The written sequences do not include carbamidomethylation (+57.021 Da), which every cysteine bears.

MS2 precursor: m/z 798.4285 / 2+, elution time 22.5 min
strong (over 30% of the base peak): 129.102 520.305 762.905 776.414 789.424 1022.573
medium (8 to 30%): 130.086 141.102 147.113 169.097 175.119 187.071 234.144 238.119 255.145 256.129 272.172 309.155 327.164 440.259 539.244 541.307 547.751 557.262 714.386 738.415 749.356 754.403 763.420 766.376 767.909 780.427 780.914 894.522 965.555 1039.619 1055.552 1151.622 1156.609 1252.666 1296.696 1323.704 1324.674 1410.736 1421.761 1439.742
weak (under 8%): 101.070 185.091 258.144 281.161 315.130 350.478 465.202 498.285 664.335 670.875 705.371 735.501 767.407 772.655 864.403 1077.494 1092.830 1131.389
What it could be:
- APSATEGALTRTPAPR [0.99]
Modifications: none; Intensity explained: 64%; Precursor neutral mass: 1594.842 Da
Peak annotations: 789.424 is precursor-H2O^2, 520.305 is y(10)^2, 1022.573 is y(10)-NH3, 762.905 is y(15)^2, 440.259 is y(4), 256.129 is b(3), 175.119 is y(1), 255.145 is y(2)-NH3, 141.102 is a(2), 1252.666 is y(12)-NH3, 1410.736 is y(14)-NH3, 238.119 is b(3)-H2O, 894.522 is y(8)-NH3, 714.386 is y(14)^2, 541.307 is y(5), 1151.622 is y(11)-NH3, 272.172 is y(2), 1039.619 is y(10), 169.097 is b(2), 1323.704 is y(13)-NH3, 754.403 is y(15)-NH3^2, 965.555 is y(9)-NH3, 557.262 is b(6), 1055.552 is b(11), 1324.674 is b(14), 1296.696 is a(14), 187.071 is internal EG, 327.164 is b(4), 539.244 is b(6)-H2O, 309.155 is b(4)-H2O, 1156.609 is b(12), 1421.761 is b(15), 705.371 is y(14)-H2O^2, 185.091 is internal PS, 670.875 is y(13)^2

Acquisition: Conditions of this sample: run type: standard. These are HCD spectra. These are synthetic peptides, not a digest.